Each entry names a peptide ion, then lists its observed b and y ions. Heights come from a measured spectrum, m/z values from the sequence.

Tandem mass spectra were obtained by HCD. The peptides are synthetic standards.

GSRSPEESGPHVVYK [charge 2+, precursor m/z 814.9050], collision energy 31
peak 147.113 I=87 y1
peak 301.162 I=43 b3
peak 310.176 I=174 y2
peak 409.245 I=174 y3
peak 508.313 I=87 y4
peak 561.252 I=999 b11++
peak 610.786 I=782 b12++
peak 660.321 I=739 b13++
peak 741.852 I=217 b14++
peak 743.332 I=87 b7
peak 887.385 I=87 b9
peak 1121.497 I=87 b11
peak 1220.565 I=87 b12
peak 1319.634 I=43 b13

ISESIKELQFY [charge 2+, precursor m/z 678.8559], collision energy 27
peak 182.081 I=450 y1
peak 201.123 I=270 b2
peak 329.150 I=959 y2
peak 417.198 I=130 b4
peak 450.755 I=30 b8++
peak 457.208 I=50 y3
peak 514.785 I=140 b9++
peak 530.282 I=80 b5
peak 570.292 I=20 y4
peak 588.319 I=50 b10++
peak 658.377 I=30 b6
peak 787.420 I=190 b7
peak 827.430 I=250 y6
peak 900.504 I=270 b8
peak 940.514 I=90 y7
peak 1027.546 I=220 y8
peak 1028.562 I=999 b9
peak 1156.589 I=220 y9
peak 1175.631 I=160 b10
peak 1243.620 I=250 y10

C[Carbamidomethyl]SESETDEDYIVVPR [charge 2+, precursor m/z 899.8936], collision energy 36
peak 175.119 I=330 y1
peak 248.070 I=400 b2
peak 272.172 I=999 y2
peak 371.240 I=480 y3
peak 377.113 I=300 b3
peak 470.309 I=370 y4
peak 583.393 I=270 y5
peak 746.456 I=669 y6
peak 861.483 I=220 y7
peak 990.525 I=360 y8
peak 1105.552 I=340 y9
peak 1206.600 I=340 y10
peak 1335.643 I=150 y11
peak 1422.675 I=340 y12

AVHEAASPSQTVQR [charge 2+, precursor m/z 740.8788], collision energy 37
peak 175.119 I=160 y1
peak 303.178 I=40 y2
peak 308.172 I=659 b3
peak 402.246 I=30 y3
peak 437.214 I=350 b4
peak 503.294 I=50 y4
peak 508.251 I=200 b5
peak 579.289 I=100 b6
peak 631.352 I=30 y5
peak 655.826 I=130 y12++
peak 666.321 I=30 b7
peak 718.384 I=30 y6
peak 815.437 I=609 y7
peak 902.469 I=509 y8
peak 973.506 I=649 y9
peak 1044.543 I=999 y10
peak 1173.586 I=759 y11
peak 1310.645 I=80 y12

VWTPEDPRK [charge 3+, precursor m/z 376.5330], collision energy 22
peak 147.113 I=10 y1
peak 200.637 I=360 y3++
peak 286.155 I=160 b2
peak 322.672 I=10 y5++
peak 371.198 I=639 y6++
peak 387.203 I=30 b3
peak 400.267 I=320 y3
peak 421.722 I=999 y7++
peak 514.762 I=250 y8++
peak 613.298 I=10 b5
peak 644.336 I=40 y5
peak 741.389 I=200 y6

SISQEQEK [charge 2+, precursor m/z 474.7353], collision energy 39
peak 147.113 I=290 y1
peak 201.123 I=420 b2
peak 276.155 I=250 y2
peak 404.214 I=200 y3
peak 533.257 I=400 y4
peak 661.315 I=90 y5
peak 748.347 I=999 y6